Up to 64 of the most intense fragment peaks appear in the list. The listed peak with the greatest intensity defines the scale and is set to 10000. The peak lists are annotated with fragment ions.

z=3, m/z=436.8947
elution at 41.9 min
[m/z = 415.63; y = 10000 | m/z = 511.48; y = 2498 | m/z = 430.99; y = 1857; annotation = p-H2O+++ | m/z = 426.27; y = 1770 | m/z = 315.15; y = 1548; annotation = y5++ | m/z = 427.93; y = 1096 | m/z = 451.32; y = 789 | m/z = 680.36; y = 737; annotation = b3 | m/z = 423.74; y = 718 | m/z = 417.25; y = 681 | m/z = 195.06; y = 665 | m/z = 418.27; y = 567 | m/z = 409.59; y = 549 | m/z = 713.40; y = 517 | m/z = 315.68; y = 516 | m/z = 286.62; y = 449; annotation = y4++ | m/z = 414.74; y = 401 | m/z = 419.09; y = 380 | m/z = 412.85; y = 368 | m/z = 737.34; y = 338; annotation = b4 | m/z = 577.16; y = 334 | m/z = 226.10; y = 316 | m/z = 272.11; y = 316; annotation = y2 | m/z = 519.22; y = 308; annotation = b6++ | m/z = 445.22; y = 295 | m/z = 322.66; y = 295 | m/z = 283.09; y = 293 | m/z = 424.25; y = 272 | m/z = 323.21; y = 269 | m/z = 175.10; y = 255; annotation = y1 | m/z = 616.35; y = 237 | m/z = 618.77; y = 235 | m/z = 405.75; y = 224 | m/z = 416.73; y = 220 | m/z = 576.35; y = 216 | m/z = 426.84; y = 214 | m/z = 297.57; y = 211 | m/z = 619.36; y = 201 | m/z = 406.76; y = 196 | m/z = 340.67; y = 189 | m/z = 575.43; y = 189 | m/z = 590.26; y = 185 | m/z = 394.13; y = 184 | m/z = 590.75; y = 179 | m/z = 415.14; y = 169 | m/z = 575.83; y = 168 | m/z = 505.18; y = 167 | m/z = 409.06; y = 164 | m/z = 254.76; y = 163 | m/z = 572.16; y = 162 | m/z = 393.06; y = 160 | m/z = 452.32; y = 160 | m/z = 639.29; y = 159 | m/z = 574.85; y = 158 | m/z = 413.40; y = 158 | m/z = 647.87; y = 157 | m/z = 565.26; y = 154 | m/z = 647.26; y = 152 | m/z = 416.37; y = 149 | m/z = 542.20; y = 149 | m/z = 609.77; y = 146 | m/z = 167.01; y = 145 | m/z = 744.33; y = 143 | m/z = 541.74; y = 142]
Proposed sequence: (tmtpro)-IM(ox)DGHYPR (90%)
Chemical formula: C51[13C]7H90N14[15N]2O16S | Calculated mass: 1307.6617 Da | Precursor mass error: +0.4 ppm | Explained intensity: 16% | Bond coverage: 4 of 7 | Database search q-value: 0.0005 | Protein: Zn-dependent protease with chaperone function (KY5_2704, A0A291Q7X8) | Residues: 285-292 | Stretches of unproven order: I1-D3, H5-Y6

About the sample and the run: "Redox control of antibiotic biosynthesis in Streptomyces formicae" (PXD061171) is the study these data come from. The sample is from Streptomyces formicae. Sample details: material: whole-cell biomass; medium: SFM agar; time: 5 days growth. Proteins were subjected to digestion with trypsin. Peptides were fragmented with CID and the spectra were recorded on Orbitrap Eclipse. Fragments were measured at unit resolution, so match them within 0.5 m/z.